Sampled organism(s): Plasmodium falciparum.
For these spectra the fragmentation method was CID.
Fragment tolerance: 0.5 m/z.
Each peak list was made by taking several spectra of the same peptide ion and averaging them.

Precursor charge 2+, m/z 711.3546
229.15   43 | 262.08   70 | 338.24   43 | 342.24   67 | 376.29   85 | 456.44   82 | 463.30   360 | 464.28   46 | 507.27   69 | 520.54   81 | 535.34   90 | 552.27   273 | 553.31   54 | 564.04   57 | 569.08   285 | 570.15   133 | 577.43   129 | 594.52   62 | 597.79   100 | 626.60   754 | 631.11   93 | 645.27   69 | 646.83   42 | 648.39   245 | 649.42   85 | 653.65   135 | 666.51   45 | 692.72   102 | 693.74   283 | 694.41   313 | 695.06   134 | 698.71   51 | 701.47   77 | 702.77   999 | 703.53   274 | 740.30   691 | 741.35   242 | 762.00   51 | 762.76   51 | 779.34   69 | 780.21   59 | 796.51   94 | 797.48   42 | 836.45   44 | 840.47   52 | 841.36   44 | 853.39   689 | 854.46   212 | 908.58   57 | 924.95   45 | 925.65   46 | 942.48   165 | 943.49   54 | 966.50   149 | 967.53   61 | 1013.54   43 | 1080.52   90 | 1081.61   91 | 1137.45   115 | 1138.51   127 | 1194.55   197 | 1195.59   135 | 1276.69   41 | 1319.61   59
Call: INNNLLNYSNDK
ID confidence: 0.99
Elemental formula: C60H96N18O22 | Calculated monoisotopic mass: 1420.6947 Da | Matched intensity: 52% | Bonds covered: 9 of 11 | Protein: Probable ATP-dependent helicase PF08_0048 (PF08_0048, C0H4W3) | Protein positions: 1720-1731 | Organism: Plasmodium falciparum
Peaks accounted for:
262.08	y2
376.29	y3
463.30	y4
740.30	y6
853.39	y7
966.50	y8
1080.52	y9
1194.55	y10
597.79	y10 2+
342.24	b3
796.51	b7
836.45	y7-NH3
552.27	b5-NH3
779.34	b7-NH3
942.48	b8-NH3
702.77	precursor-H2O 2+
464.28	y4 isotope
553.31	b5-NH3 isotope
741.35	y6 isotope
797.48	b7 isotope
854.46	y7 isotope
943.49	b8-NH3 isotope
967.53	y8 isotope
1195.59	y10 isotope